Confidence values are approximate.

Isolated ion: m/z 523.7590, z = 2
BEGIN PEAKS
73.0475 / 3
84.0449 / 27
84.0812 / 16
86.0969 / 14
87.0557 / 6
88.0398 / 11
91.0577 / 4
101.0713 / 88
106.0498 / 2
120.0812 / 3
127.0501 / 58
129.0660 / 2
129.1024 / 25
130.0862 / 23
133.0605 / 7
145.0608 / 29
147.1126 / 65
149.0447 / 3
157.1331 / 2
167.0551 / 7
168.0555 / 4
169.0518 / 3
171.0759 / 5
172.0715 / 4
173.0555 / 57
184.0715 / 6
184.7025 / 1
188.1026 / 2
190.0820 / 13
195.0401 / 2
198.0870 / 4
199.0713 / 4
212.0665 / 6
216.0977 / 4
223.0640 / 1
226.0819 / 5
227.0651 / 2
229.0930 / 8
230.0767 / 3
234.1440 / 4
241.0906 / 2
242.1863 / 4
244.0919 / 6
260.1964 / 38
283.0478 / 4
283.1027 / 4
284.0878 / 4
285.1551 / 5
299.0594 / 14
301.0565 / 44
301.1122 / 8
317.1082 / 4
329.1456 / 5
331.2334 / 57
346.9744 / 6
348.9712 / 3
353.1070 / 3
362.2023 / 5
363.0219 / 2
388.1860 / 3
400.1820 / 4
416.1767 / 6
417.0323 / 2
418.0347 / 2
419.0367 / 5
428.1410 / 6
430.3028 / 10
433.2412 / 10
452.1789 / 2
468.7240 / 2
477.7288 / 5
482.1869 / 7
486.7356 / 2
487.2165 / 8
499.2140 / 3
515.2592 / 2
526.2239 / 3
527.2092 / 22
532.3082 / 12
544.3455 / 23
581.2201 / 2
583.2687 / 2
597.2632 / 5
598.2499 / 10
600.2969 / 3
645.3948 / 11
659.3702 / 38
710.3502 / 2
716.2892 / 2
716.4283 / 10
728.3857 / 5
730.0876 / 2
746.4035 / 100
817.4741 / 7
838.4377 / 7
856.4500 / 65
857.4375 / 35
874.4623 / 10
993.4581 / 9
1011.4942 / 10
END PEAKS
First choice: GDQSDNVALK
Certainty: near certain, 99%
Calculated monoisotopic mass: 1045.5040 Da
Intensity explained: 66%
Backbone bonds with an ion: 8 of 9
Species: Flavobacterium johnsoniae
Observed mass: 1045.503 Da
Peaks accounted for: 84.0449 is immonium Q-NH3, 84.0812 is immonium K-NH3, 86.0969 is immonium L/I, 87.0557 is immonium N, 88.0398 is immonium D, 101.0713 is immonium Q, 129.1024 is y(1)-H2O, 130.0862 is y(1)-NH3, 145.0608 is a(2), 147.1126 is y(1), 173.0555 is b(2), 188.1026 is internal QS-CO, 198.0870 is internal QS-H2O, 216.0977 is internal QS, 230.0767 is internal DN, 242.1863 is y(2)-H2O, 244.0919 is internal DQ, 260.1964 is y(2), 283.1027 is b(3)-H2O, 284.0878 is b(3)-NH3, 285.1551 is internal NVA, 301.1122 is b(3), 317.1082 is internal SDN, 329.1456 is internal DNV, 331.2334 is y(3), 400.1820 is internal DNVA, 416.1767 is internal SDNV, 430.3028 is y(4), 486.7356 is y(9)-NH3(2+), 544.3455 is y(5), 659.3702 is y(6), 716.2892 is b(7), 728.3857 is y(7)-H2O, 746.4035 is y(7), 856.4500 is y(8)-H2O, 857.4375 is y(8)-NH3, 874.4623 is y(8)

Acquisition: Sample origin: Flavobacterium johnsoniae. Sample conditions: strain: CJ1827 (streptomycin-resistant derivative of ATCC 17061); material: cell lysate; medium: Casitone Yeast Extract (CYE); extract: anti-GFP co-immunoprecipitation after DSSO cross-linking. The digestion used trypsin. The peptides were measured on Q Exactive Plus. Peaks come from MaxQuant's processed lists, in which most multiply charged fragments are given as 1+.